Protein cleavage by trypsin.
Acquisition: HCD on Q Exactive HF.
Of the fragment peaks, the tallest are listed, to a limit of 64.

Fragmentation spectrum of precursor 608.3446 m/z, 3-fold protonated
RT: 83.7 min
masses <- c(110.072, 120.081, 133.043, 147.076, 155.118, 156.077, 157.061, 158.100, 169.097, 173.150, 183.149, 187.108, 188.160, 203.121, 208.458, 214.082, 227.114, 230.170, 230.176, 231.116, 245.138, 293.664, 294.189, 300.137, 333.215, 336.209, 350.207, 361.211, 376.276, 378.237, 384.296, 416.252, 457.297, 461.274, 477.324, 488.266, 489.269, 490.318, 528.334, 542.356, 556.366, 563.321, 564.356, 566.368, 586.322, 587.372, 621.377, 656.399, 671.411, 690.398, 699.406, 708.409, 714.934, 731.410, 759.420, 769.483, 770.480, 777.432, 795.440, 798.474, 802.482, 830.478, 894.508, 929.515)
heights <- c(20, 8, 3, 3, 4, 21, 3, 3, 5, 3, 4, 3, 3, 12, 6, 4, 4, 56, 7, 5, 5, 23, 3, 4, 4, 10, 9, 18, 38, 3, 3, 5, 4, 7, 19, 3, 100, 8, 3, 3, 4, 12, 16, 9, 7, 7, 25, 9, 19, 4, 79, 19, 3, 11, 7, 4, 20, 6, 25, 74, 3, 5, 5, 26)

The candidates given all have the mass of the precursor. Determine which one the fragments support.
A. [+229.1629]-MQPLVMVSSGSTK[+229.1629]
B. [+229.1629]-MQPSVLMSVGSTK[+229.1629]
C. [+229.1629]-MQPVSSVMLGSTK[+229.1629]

A fits best. The number of matched b and y ions is 13 for A, 7 for B and 7 for C.

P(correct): 99%
Assigned peaks:
m/z 489.269: b2+
m/z 699.406: b4+
m/z 798.474: b5+
m/z 230.170: cleaved tag
m/z 376.276: y1+
m/z 929.515: b6+
m/z 621.377: y4+
m/z 795.440: y6+
m/z 770.480: a5+
m/z 708.409: y5+
m/z 671.411: a4+
m/z 477.324: y2+
m/z 361.211: b1+
m/z 564.356: y3+
m/z 203.121: VM-CO internal
m/z 586.322: b3+
m/z 461.274: a2+
m/z 777.432: y6-H2O+
m/z 894.508: y7+
m/z 231.116: VM internal
m/z 169.097: VS-H2O internal
m/z 333.215: a1+
m/z 690.398: y5-H2O+
m/z 187.108: VS internal